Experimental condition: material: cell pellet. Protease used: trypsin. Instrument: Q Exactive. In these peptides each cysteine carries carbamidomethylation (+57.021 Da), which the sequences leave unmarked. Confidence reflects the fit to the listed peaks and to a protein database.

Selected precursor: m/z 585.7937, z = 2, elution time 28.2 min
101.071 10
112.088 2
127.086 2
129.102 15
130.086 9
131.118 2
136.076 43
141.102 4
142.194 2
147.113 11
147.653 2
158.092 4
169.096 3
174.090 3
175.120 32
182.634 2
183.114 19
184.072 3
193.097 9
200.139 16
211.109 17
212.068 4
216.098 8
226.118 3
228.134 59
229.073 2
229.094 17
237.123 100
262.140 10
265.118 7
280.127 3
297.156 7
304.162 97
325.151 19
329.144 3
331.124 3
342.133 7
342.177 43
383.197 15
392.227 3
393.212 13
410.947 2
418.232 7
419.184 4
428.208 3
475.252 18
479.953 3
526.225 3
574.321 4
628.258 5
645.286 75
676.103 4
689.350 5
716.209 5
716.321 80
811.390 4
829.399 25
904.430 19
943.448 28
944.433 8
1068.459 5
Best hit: LNNIAPEDER (prob. 99%)
PTMs: none | Elemental formula: C48H79N15O19 | Calculated mass: 1169.5677 Da | Precursor mass error: +4.4 ppm | Bond coverage: 7 of 9 | Observed mass: 1169.573 Da | Stretches of unproven order: L1-N2, P6-E7
What each peak is: 112.088 is imm R-NH3; 141.102 is AP-CO internal; 158.092 is y1-NH3; 169.096 is AP internal; 175.120 is y1; 200.139 is a2; 211.109 is b2-NH3; 228.134 is b2; 229.094 is NN internal; 304.162 is y2; 325.151 is b3-NH3; 342.177 is b3; 419.184 is y3; 628.258 is y5-NH3; 645.286 is y5; 716.321 is y6; 811.390 is y7-H2O; 829.399 is y7; 943.448 is y8